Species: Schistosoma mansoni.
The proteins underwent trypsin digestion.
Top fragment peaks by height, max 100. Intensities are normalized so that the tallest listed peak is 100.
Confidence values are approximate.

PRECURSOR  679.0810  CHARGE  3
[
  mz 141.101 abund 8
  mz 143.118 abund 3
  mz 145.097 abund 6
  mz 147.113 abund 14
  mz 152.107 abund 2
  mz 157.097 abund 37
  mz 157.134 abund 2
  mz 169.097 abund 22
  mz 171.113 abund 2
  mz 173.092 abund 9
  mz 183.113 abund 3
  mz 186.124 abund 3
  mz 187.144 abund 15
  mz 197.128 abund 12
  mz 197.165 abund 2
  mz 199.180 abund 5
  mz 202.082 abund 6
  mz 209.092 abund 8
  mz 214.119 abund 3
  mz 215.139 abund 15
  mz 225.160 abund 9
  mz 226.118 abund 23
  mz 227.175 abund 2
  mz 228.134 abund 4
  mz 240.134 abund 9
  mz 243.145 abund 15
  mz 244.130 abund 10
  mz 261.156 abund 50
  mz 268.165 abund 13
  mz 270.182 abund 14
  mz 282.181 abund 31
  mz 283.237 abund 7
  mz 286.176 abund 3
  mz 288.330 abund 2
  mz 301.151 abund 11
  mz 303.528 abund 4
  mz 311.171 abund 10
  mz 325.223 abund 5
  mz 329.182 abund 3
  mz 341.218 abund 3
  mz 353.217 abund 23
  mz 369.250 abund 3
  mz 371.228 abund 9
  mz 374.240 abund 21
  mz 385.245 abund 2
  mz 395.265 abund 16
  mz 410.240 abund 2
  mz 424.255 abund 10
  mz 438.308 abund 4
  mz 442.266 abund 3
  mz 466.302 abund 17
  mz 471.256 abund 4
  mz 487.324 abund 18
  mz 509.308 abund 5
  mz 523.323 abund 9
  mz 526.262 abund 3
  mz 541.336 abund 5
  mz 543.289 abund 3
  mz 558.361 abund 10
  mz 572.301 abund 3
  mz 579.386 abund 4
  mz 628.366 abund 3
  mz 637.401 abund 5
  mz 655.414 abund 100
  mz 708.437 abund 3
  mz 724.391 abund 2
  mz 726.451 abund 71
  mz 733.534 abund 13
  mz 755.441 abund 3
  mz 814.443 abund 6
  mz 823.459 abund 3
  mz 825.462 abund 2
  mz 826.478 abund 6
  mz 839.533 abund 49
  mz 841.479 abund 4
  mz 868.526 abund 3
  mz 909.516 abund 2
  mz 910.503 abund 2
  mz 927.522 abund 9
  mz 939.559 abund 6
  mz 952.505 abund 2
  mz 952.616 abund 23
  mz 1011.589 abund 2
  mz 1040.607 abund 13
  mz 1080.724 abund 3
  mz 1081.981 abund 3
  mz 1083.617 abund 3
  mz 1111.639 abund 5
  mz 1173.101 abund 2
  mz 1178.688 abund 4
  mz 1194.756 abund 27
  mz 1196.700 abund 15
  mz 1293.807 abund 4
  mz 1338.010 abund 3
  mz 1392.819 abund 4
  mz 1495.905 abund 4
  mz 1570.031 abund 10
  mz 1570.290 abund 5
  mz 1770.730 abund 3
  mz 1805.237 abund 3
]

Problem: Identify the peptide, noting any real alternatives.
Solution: GVLTAVSNVNKIIAPALINK
Posterior probability: 99%

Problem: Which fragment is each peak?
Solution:
y1: 147.113
y2: 261.156
y3: 374.240
y4: 487.324
y5: 558.361
y6: 655.414
y7: 726.451
y8: 839.533
y9: 952.616
y10: 1080.724
y11: 1194.756
b2: 157.097
b3: 270.182
b4: 371.228
b5: 442.266
b6: 541.336
b7: 628.366
b9: 841.479
b11: 1083.617
b12: 1196.700
y2-H2O: 243.145
y2-NH3: 244.130
b4-H2O: 353.217
b5-H2O: 424.255
b6-H2O: 523.323
b8-H2O: 724.391
b12-H2O: 1178.688
internal AP-CO: 141.101
internal AV-CO: 143.118
internal TA-CO: 145.097
internal AP: 169.097
internal AV: 171.113
internal TA: 173.092
internal NV-CO: 186.124
internal LT-CO: 187.144
internal LT-H2O: 197.128
internal II-CO: 199.180
internal SN: 202.082
internal NV: 214.119
internal LT: 215.139
internal II: 227.175
internal IN: 228.134
internal APA: 240.134
internal LTA-H2O: 268.165
internal IAP: 282.181
internal LTA: 286.176
internal VSN: 301.151
internal LIN: 341.218
internal VLTA: 385.245
internal IIAP: 395.265
internal PALIN: 509.308

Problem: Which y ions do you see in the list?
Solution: y1, y2, y3, y4, y5, y6, y7, y8, y9, y10 and y11.

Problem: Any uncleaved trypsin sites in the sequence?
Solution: The missed-cleavage count is 1, with no cut after K11.

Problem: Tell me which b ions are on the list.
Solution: b2, b3, b4, b5, b6, b7, b9, b11 and b12.

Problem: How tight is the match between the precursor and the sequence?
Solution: Compared with the calculated m/z (679.0806), the error amounts to +0.5 ppm.